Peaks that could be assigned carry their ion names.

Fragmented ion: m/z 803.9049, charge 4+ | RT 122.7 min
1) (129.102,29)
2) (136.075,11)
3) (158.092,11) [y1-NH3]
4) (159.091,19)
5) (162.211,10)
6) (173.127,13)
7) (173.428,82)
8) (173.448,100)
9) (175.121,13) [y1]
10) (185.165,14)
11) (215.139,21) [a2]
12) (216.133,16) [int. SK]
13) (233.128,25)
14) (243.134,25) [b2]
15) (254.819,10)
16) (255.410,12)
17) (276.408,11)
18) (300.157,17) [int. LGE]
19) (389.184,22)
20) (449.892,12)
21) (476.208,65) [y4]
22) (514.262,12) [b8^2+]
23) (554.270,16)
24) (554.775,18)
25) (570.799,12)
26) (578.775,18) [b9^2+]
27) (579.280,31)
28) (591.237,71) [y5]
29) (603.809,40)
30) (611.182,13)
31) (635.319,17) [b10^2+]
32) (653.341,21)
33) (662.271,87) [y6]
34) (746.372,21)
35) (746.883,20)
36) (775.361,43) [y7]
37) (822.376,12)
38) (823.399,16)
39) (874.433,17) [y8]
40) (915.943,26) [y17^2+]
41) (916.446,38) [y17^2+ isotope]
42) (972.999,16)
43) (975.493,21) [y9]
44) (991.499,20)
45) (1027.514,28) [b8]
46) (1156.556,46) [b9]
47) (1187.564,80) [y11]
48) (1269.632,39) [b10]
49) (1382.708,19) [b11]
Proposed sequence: LEELERQEELLGELESKPDTVIAN[Deamidated]GEDR (highly likely)
Mods: deamidation on N24; Error: +5.4 ppm; Explained intensity: 54%; Bonds covered: 13 of 27; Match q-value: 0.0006

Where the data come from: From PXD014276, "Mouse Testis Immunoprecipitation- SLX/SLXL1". The specimen is from Mus musculus. Sample conditions: material: testis lysate; treatment: SLX/SLXL1 antibody immunoprecipitation. Digest: trypsin. Ion dissociation was performed by HCD.